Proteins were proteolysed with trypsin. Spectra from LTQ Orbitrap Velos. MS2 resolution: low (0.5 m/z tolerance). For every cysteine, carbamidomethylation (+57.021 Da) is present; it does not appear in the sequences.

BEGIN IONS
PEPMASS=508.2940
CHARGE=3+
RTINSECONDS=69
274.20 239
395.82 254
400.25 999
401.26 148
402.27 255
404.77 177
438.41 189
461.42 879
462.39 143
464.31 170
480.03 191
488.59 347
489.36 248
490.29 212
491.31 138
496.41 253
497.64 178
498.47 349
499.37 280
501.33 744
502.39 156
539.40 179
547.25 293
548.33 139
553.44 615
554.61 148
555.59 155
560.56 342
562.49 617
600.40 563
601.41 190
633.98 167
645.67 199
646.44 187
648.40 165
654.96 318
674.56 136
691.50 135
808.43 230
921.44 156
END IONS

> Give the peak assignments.
400.25 → y4
547.25 → y5
274.20 → y5(2+)
648.40 → y6
654.96 → y12(2+)
438.41 → b8(2+)
488.59 → b9(2+)
480.03 → b9-H2O(2+)
553.44 → b10-H2O(2+)
562.49 → b10(2+) or b5
401.26 → y4 13C
548.33 → y5 13C

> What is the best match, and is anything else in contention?
TLLHPLSLTFPAGR
Assignment confidence: high

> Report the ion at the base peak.
The ion y4 gives the peak at m/z 400.25; it corresponds to the last 4 residues (PAGR), charge 1+.

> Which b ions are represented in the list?
b8 and b9.

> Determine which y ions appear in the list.
y4, y5, y6 and y12.

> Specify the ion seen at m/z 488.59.
The identity of the m/z 488.59 peak is b9(2+): the first 9 residues (TLLHPLSLT), charge 2+.